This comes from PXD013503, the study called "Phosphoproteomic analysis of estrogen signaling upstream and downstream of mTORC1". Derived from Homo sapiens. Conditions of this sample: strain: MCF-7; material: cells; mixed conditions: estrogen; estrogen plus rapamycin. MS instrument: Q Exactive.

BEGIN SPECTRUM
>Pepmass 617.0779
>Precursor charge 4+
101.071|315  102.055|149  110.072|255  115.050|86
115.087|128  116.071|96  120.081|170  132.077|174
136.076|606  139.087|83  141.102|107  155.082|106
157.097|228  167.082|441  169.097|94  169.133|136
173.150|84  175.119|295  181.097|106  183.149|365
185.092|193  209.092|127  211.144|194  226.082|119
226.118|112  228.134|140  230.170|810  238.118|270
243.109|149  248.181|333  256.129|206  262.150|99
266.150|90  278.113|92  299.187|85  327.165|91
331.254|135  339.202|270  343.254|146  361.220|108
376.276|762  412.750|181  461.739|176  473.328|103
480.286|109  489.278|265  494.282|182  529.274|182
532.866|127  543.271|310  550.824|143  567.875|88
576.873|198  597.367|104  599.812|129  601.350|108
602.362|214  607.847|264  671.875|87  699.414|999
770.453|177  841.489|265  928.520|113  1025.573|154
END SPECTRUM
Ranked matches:
  [TMT6plex]-RAAS[Phospho]LNYLNQPSAAPLQVSR (very high, 99%)
Chemical formula: C101[13C]4H175N31[15N]O34P
Monoisotopic mass: 2464.2791 Da
Error: +1.4 ppm
Intensity explained: 52%
Species: Homo sapiens
Neutral mass: 2464.282 Da
Order not shown by the fragments: R1-N6, N9-Q10
Peak labels: y1 +R at 175.12, y2 +S at 262.15, y3 +V at 361.22, y4 +Q at 489.28, y5 +L at 602.36, y6 +P at 699.41, y7 +A at 770.45, y8 +A at 841.49, y9 +S at 928.52, y10 +P at 1025.57, b6++ at 461.74, b7++ +Y at 543.27, b8++ +L at 599.81, b4-H3PO4 at 597.37, b4-H3PO4++ at 299.19, b6-H3PO4++ at 412.75, b7-H3PO4++ at 494.28, b8-H3PO4++ at 550.82, b9-H3PO4++ at 607.85, b10-H3PO4++ at 671.88, internal-PSA-H2O at 238.12, internal-PSA at 256.13, internal-PSAA at 327.17, internal-PLQ at 339.20, Imm-Q at 101.07, Imm-Y at 136.08, intact tag at 230.17